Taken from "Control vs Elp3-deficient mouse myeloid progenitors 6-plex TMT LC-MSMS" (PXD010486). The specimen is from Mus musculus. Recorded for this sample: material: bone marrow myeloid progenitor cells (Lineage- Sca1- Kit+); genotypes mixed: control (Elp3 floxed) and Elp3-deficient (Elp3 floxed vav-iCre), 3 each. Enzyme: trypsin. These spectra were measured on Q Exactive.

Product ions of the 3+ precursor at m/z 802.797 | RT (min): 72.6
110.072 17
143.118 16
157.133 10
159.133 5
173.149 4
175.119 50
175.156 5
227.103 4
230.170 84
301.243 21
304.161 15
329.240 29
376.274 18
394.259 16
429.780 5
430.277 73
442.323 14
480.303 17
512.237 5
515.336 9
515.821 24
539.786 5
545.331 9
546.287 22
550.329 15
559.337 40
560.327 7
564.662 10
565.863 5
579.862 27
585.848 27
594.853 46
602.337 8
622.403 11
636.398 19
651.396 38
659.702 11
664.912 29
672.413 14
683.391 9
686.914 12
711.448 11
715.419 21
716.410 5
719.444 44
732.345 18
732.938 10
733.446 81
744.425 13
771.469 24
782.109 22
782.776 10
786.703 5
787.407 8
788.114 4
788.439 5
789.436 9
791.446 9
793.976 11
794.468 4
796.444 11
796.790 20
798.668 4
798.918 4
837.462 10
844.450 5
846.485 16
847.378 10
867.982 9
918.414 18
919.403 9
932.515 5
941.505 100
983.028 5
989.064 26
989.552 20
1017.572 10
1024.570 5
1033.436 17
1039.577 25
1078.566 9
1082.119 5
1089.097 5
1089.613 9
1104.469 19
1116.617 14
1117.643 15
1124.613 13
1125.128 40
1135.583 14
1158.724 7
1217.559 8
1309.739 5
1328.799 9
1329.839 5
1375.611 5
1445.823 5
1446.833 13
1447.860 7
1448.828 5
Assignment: (tmt)-VLTEK(tmt)ELGHPEIGDAIAR - 99%
PTMs: a TMT 6/10/11-plex tag on the N-terminus and a TMT 6/10/11-plex tag on K5; Species: Mus musculus; Precursor neutral mass: 2405.369 Da
Peak assignments:
ion	m/z
imm(H)	110.072
y1	175.119
PE internal	227.103
cleaved tag	230.170
a1	301.243
b1	329.240
y4	430.277
b2	442.323
PEIGD internal	512.237
b5²⁺	515.336
y10²⁺	539.786
b6²⁺	579.862
y6	602.337
b7²⁺	636.398
b8²⁺	664.912
b4	672.413
y7	715.419
b9²⁺	733.446
p-H2O³⁺	796.790
y8	844.450
b11²⁺	846.485
y14²⁺	867.982
y15²⁺	932.515
y9	941.505
y16²⁺	983.028
b14²⁺	989.064
b15²⁺	1024.570
y17²⁺	1039.577
y10	1078.566
b17²⁺	1116.617
y11	1135.583
b6	1158.724
b8	1328.799
b9-H2O	1447.860
b9-NH3	1448.828